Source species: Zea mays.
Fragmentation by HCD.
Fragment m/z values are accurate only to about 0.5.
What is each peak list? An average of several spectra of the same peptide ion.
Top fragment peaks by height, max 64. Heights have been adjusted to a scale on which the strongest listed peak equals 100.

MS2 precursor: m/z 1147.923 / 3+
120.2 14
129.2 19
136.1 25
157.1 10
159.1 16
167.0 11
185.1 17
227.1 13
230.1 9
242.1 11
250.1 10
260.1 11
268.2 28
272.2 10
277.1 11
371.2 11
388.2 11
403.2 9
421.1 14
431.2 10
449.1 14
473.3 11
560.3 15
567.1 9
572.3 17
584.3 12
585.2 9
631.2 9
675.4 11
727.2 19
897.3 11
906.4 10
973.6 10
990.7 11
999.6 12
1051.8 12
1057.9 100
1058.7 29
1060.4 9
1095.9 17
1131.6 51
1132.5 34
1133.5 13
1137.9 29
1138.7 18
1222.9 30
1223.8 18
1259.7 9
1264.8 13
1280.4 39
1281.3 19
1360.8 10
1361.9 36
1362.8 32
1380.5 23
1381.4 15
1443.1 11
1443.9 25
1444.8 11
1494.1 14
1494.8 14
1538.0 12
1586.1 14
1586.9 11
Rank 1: TGLPSTYYDGIYLLITYFTKPESMDALQLK
Confidence: confident, 99%
PTMs: none; Theoretical neutral mass: 3440.7465 Da
Marked peaks: imm F at 120.2, y1-H2O+ at 129.2, imm Y at 136.1, b2+ at 159.1, y2+ at 260.1, b3+ at 272.2, y3-NH3+ at 371.2, y3+ at 388.2, y5+ at 572.3, y17++ at 999.6, y27+++ at 1057.9, y10+ at 1131.6, y10+ iso1 at 1132.5, y19++ at 1137.9, y21++ at 1222.9, y11+ at 1259.7, y22++ at 1280.4, y12+ at 1360.8, y23++ at 1361.9, y24++ at 1443.1, y25++ at 1494.1, y27++ at 1586.1